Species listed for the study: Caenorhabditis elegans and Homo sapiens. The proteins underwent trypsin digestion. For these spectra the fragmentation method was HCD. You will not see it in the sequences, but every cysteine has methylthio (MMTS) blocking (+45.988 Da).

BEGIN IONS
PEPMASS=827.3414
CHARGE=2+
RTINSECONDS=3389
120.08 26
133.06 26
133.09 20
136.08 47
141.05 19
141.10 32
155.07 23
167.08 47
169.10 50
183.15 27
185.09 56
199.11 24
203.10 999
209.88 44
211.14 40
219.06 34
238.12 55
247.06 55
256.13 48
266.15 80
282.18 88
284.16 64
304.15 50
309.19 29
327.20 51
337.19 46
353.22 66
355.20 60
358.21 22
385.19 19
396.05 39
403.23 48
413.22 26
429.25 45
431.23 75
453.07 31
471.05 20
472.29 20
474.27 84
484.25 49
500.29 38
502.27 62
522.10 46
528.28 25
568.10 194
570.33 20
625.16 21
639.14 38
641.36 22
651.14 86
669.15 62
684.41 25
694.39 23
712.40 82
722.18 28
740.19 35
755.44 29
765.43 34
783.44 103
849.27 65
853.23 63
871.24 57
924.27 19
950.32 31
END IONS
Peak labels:
120.08: imm. F
141.10: a2+
169.10: b2+
183.15: int PL-CO
185.09: y2-H2O+
199.11: int TP
203.10: y2+
211.14: int PL
219.06: int PC-CO
238.12: b3-H2O+
247.06: int PC
256.13: b3+
266.15: int PSV-H2O
282.18: int PLA
284.16: int PSV
304.15: y3+
327.20: a4+
337.19: b4-H2O+
355.20: b4+
358.21: int FPL
396.05: int PCC
429.25: int FPLA
431.23: int PSVF
453.07: int PCCG
471.05: int CCGD
474.27: a5+
484.25: b5-H2O+
502.27: b5+
528.28: int PSVFP
568.10: int PCCGD
641.36: int PSVFPL
669.15: int PCCGDT
694.39: b7-H2O+
712.40: b7+
755.44: a8+
765.43: b8-H2O+
783.44: b8+
853.23: y8-H2O+
871.24: y8+
924.27: y9-H2O+
Sequences that fit:
#1 APSVFPLAPCCGDTPS, probability 99%
Monoisotopic mass: 1652.6707 Da
Error: -1.5 ppm
Intensity explained: 78%
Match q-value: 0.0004
Order not shown by the fragments: A1-P2, P6-L7, P9-D13, P15-S16